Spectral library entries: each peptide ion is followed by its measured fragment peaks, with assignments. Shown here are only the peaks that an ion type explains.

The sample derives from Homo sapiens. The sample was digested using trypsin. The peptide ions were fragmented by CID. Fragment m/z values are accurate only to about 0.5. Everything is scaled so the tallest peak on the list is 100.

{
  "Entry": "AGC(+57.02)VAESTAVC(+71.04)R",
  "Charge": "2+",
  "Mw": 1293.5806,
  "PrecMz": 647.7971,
  "peak_list": {"907.51": [100, "y8"], "836.47": [88, "y7"], "707.42": [88, "y6"], "349.23": [79, "y2"], "588.30": [75, "b6"], "620.39": [71, "y5"], "448.32": [65, "y3"], "908.48": [58, "y8 M+1"], "946.53": [57, "b10"], "519.35": [51, "y4"], "459.27": [45, "b5"], "708.43": [42, "y6 M+1"], "837.47": [34, "y7 M+1"], "388.20": [33, "b4"], "947.61": [32, "b10 M+1"], "621.51": [30, "y5 M+1"], "847.42": [28, "b9"], "1006.65": [27, "y9"], "612.37": [22, "y11++"], "289.13": [22, "b3"], "449.33": [21, "y3 M+1"], "603.41": [20, "y5-NH3 or y11-H2O++"], "776.41": [19, "b8"], "360.17": [18, "a4"], "848.44": [18, "b9 M+1"], "350.19": [17, "y2 M+1"], "675.43": [16, "b7"], "758.43": [16, "b8-H2O"], "928.43": [16, "b10-H2O"], "829.43": [15, "b9-H2O"], "520.30": [15, "y4 M+1"], "460.35": [13, "b5 M+1"]}
}
P(correct): 90%

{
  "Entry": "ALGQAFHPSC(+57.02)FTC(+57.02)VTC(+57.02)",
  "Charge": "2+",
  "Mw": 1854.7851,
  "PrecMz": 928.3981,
  "peak_list": {"839.63": [100, "b15++"], "1576.89": [81, "b14"], "1577.82": [70, "b14 M+1"], "725.36": [48, "b7"], "1131.48": [40, "y9"], "836.66": [37, "y14++"], "789.05": [34, "b14++"], "1216.67": [28, "b11"], "1317.74": [26, "b12"], "1477.76": [24, "b13"], "726.42": [21, "b7 M+1"], "1318.82": [21, "b12 M+1"], "739.60": [19, "b13++"], "909.53": [18, "b9"], "919.34": [16, "prec-H2O++"], "1132.57": [16, "y9 M+1"], "1069.55": [15, "b10"], "1478.82": [15, "b13 M+1"], "280.05": [14, "y2"], "1217.67": [14, "b11 M+1"], "539.30": [12, "y4"], "1268.60": [12, "y10"], "640.46": [10, "y5"], "659.47": [9, "b12++"], "822.55": [9, "b8"], "1070.57": [9, "b10 M+1"], "1269.80": [8, "y10 M+1"], "361.22": [8, "y3-H2O"]}
}
P(correct): 99%